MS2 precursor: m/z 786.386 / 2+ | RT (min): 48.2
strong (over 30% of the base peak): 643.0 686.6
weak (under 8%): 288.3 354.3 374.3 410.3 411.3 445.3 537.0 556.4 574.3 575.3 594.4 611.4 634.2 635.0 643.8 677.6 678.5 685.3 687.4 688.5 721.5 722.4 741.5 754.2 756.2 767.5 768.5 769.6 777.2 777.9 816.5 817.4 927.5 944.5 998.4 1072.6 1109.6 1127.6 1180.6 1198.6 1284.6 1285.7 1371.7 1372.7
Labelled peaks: 374.3 -> y3; 445.3 -> y4; 574.3 -> y5; 687.4 -> y6; 816.5 -> y7; 944.5 -> y8; 1072.6 -> y9; 1284.6 -> y11; 643.0 -> y11^2; 1371.7 -> y12; 686.6 -> y12^2; 1127.6 -> b10; 1198.6 -> b11; 677.6 -> y12-18^2; 1109.6 -> b10-18; 1180.6 -> b11-18; 575.3 -> y5 M+1; 688.5 -> y6 M+1; 817.4 -> y7 M+1; 1285.7 -> y11 M+1; 1372.7 -> y12 M+1
Matches:
* TVSPDQQELEAAQR	very high
Formula: C64H106N20O26; Theoretical neutral mass: 1570.7587 Da; Neutral mass: 1570.757 Da; Stretches of unproven order: T1-V2, P4-D5, A12-R14

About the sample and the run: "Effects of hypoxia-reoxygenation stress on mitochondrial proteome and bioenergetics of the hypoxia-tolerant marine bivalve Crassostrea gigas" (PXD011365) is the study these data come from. Sample from Magallana gigas. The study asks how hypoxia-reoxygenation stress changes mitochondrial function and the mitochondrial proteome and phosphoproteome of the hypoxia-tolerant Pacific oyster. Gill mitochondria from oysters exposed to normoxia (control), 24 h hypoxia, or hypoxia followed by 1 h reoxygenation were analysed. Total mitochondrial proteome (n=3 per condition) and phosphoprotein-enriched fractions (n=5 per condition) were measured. The protease used was trypsin. Peptide fragmentation: CID. Fragment tolerance: 0.5 m/z.